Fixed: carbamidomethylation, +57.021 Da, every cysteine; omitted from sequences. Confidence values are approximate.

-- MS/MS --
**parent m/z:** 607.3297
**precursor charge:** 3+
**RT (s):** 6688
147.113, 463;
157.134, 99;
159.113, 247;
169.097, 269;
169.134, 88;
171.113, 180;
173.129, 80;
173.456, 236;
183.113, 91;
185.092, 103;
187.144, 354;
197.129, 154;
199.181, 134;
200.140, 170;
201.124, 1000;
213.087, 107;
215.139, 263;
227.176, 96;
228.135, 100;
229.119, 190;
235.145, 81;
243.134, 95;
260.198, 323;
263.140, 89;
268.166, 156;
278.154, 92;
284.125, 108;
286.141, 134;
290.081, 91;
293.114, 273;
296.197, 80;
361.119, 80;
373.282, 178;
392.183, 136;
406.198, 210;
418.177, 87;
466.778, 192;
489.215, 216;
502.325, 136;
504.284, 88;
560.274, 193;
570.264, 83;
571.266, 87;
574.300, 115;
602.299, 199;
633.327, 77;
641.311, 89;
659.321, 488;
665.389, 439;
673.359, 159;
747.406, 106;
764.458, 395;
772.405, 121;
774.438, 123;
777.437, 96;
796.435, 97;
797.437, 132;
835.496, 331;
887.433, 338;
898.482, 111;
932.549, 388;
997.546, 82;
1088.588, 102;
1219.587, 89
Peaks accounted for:
| m/z | ion |
|---|---|
| 147.11 | y1 |
| 187.14 | y3²⁺ |
| 201.12 | a2 |
| 229.12 | b2 |
| 260.20 | y2 |
| 373.28 | y3 |
| 502.33 | y4 |
| 504.28 | internal-IFDK |
| 665.39 | y11²⁺ |
| 796.44 | y13²⁺ |
| 1088.59 | y9 |
Assignment: DIFDKIEKEEAEILK (confidence 0.99)
PTMs: none | Chemical formula: C82H134N18O28 | Theoretical neutral mass: 1818.9615 Da | Precursor mass error: +3.2 ppm | Share of listed intensity explained: 29% | Protein match: DNA topoisomerase 1 (topA, D5RCN1) | Precursor neutral mass: 1818.967 Da

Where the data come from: Species: Fusobacterium nucleatum subsp. nucleatum ATCC 23726. Recorded for this sample: strain: ATCC 23726; material: cells; genome: NZ_CP028109.1. Proteolysis was carried out with trypsin. Mass spectrometer: Orbitrap Fusion. Fragmentation method: HCD.